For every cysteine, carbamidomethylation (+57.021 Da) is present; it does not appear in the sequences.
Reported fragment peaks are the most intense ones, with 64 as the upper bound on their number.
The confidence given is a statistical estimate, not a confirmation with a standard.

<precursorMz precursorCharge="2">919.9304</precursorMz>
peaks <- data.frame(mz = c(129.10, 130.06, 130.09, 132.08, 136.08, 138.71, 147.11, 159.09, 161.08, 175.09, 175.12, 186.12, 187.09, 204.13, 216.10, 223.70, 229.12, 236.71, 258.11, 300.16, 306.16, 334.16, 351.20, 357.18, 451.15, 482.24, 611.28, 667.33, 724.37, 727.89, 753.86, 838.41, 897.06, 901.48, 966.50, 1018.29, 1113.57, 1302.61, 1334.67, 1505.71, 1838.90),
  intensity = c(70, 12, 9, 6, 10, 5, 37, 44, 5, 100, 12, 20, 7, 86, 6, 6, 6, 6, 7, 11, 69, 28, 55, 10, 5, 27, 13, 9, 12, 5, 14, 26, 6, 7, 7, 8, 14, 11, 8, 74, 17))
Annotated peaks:
147.11 y1 +K
204.13 y2 +G
351.20 y3 +F
482.24 y4 +M
611.28 y5 +E
724.37 y6 +I
838.41 y7 +N
966.50 y8 +K
1113.57 y9 +F
667.33 y11^2 +GY
1505.71 y13 +GD
334.16 b2 +FW
129.10 y1-18
130.09 y1-17
186.12 y2-18
306.16 a2
357.18 internal-NIE
136.08 immonium Y
159.09 immonium W
Rank 1: FWGDGYFKNIEMFGK
Reliability: 0.99
Modifications: none
Chemical formula: C89H119N19O22S
Calculated monoisotopic mass: 1837.8498 Da
Share of listed intensity explained: 69%
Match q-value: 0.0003

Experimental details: The sample is from Nitrososphaera viennensis EN76. The sample: strain: EN76; material: cells; treatment: copper limitation (TETA chelator); time: 13 days; extract: TRIzol protein extract. Proteins were proteolysed with trypsin. The peptides were measured on Q Exactive Plus. The software merged each recognised isotope cluster into one peak at charge 1.